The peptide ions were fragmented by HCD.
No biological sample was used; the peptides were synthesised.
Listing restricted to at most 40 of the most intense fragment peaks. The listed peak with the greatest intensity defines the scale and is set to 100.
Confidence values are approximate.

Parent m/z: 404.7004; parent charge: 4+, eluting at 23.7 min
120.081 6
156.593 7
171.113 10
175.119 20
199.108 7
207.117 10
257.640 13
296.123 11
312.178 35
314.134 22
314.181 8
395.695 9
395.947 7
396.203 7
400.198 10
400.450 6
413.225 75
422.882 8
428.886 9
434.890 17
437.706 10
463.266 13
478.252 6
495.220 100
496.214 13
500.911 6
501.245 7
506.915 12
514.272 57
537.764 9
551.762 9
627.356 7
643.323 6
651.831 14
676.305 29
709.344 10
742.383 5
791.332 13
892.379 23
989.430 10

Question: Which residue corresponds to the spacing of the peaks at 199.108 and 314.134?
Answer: The spacing of 115.026 matches aspartate (D), whose residue mass is 115.027.

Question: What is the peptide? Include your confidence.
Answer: {"PTDQRFEDLTTHR": 0.99}

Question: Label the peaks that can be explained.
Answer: b_8^2+ = 495.220; y_3 = 413.225; y_4 = 514.272; y_2 = 312.178; b_3 = 314.134; y_1 = 175.119; y_10^3+ = 434.890; y_10^2+ = 651.831; y_4^2+ = 257.640; y_12^3+ = 506.915; b_3-H2O = 296.123; b_7^2+ = 437.706; prec-H2O^4+ = 400.198; y_11^2+ = 709.344; a_2 = 171.113; y_3^2+ = 207.117; b_8 = 989.430; b_9^2+ = 551.762; y_5^2+ = 314.181; b_2 = 199.108; int(TDQR) = 501.245; y_5 = 627.356; y_3-NH3 = 396.203; y_2^2+ = 156.593; prec-H2O^4+ isotope = 400.450; y_10-NH3^2+ = 643.323; imm(F) = 120.081; y_6 = 742.383

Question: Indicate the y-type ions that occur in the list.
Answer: y1, y2, y3, y4, y5, y6, y10, y11 and y12.

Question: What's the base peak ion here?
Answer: m/z 495.220 = b_8^2+; the first 8 residues (PTDQRFED), charge 2+.